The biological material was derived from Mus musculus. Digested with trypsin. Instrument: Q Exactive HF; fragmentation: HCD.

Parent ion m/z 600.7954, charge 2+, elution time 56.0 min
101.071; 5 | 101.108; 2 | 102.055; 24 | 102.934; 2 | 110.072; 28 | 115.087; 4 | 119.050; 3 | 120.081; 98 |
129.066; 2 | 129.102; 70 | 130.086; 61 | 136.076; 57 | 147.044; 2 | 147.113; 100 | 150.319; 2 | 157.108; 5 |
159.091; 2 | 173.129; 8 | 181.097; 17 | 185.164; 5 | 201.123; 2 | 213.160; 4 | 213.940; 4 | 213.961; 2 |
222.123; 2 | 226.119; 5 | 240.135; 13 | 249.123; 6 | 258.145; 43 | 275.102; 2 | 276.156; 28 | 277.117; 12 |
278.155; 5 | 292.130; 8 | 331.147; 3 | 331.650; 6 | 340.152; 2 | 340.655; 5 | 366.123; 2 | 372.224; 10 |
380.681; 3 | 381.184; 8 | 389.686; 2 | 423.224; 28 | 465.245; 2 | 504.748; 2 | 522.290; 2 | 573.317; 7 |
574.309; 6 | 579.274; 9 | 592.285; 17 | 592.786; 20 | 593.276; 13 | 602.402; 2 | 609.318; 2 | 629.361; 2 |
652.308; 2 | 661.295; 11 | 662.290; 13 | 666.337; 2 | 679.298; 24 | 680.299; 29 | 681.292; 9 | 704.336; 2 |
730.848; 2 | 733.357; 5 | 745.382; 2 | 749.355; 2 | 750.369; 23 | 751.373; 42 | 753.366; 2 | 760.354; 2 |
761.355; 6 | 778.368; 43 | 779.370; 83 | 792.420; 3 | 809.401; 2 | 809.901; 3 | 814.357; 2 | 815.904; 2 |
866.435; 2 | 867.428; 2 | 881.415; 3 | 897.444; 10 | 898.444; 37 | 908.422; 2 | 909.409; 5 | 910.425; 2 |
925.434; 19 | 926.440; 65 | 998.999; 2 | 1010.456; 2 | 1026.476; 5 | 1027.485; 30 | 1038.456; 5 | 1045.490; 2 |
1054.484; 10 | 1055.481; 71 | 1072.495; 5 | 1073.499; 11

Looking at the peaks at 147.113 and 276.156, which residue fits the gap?
Observed 129.043, residue mass 129.043, matched to glutamate (E).

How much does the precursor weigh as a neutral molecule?
Neutral mass = 2 × (m/z − 1.00728) = 1199.576 Da.

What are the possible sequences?
RNCFASVFEK
Match probability: 99%

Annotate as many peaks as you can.
  147.113 y1
  276.156 y2
  423.224 y3
  522.290 y4
  609.318 y5
  679.298 b6
  340.152 b6++
  778.368 b7
  389.686 b7++
  925.434 b8
  1054.484 b9
  129.102 y1-H2O
  130.086 y1-NH3
  258.145 y2-H2O
  1026.476 y9-H2O
  331.147 b6-H2O++
  760.354 b7-H2O
  380.681 b7-H2O++
  750.369 a7
  897.444 a8
  592.285 precursor-NH3++
  101.108 imm. K
  102.055 imm. E
  120.081 imm. F
  592.786 precursor-NH3++ isotope

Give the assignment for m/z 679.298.
At m/z 679.298 the ion is b6, which denotes the first 6 residues (RNCFAS), charge 1+.